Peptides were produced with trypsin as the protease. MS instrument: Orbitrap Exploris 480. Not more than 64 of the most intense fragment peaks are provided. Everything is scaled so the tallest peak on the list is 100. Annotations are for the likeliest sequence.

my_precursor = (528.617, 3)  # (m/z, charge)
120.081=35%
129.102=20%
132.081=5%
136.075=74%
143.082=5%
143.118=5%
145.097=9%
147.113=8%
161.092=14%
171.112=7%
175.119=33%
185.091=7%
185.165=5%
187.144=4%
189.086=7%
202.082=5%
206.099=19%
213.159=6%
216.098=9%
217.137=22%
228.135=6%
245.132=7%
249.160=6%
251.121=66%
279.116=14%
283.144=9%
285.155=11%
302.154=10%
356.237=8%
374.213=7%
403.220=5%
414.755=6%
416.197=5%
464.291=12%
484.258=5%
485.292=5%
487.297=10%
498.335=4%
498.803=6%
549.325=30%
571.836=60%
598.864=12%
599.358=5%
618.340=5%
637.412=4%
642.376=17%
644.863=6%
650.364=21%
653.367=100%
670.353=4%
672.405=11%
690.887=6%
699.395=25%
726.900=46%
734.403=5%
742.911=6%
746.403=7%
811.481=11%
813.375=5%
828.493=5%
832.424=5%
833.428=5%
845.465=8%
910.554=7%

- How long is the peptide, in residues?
  The peptide is 13 residues long.

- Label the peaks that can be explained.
  175.119: y1 +R
414.755: y7++
464.291: y8++ +V
571.836: y10++ +SQ
653.367: y11++ +Y
726.900: y12++ +F
279.116: b2 +MF
637.412: y5-NH3
811.481: y7-NH3
910.554: y8-NH3
251.121: a2
185.091: internal-SP
216.098: internal-SQ
228.135: internal-QV
120.081: immonium F
136.075: immonium Y

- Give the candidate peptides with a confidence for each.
  MFYSQVSSPLLRR
Confidence in the match: confident, 99%
Likely interfering peptide: DPSIKQYVYLQAR (3+), giving y3 374.213, y4 487.297, y5 650.364, b7 832.424